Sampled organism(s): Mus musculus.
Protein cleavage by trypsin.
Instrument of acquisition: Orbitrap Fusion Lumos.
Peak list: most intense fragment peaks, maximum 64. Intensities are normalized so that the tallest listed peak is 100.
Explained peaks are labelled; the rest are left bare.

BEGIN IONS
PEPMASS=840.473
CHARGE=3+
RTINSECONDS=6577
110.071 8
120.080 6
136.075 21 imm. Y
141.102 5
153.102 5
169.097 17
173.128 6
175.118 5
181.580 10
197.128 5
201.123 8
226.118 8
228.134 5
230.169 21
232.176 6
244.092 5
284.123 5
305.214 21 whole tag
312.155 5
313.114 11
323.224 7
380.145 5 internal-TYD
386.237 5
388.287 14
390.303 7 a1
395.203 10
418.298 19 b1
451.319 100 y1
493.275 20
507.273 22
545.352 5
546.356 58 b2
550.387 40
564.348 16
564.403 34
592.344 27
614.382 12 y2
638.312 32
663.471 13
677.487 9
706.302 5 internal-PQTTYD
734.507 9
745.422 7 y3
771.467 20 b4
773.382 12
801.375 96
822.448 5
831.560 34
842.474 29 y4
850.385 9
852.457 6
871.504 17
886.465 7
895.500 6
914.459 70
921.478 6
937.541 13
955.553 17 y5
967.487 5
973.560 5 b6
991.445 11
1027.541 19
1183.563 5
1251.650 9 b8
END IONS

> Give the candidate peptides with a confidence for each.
{"[+304.2071]-LQPQTTYDITVLPMYK[+304.2071]": "99%"}

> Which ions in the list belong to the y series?
y1, y2, y3, y4 and y5.

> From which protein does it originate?
Collagen alpha-1(XII) chain (Col12a1, Q60847), residues 1055 to 1070.

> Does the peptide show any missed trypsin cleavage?
None were missed.